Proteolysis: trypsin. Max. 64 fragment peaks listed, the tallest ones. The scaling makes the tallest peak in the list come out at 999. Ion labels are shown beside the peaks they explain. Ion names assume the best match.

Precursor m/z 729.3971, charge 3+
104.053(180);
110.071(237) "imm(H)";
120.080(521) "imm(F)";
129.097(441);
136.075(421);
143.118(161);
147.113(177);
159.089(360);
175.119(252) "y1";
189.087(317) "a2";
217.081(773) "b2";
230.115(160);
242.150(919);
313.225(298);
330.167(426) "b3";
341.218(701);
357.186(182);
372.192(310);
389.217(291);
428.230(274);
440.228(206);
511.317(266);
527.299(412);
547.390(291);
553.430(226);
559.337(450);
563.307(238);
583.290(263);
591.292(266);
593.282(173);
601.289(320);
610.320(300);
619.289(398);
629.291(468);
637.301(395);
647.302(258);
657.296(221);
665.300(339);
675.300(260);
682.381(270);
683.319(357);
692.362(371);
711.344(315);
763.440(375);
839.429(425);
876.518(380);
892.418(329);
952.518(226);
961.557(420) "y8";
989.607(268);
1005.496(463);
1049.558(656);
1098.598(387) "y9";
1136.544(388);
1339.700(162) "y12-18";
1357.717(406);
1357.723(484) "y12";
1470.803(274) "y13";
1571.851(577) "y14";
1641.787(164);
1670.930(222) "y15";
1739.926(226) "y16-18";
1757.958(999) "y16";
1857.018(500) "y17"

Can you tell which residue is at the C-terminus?
It is arginine (R).

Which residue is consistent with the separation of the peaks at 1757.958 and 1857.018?
The gap equals 99.060 and corresponds to valine (V), which has a residue mass of 99.068.

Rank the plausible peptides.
{"SEIVSVTIGTTHFINAVIER": "confident"}

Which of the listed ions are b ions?
b2 and b3.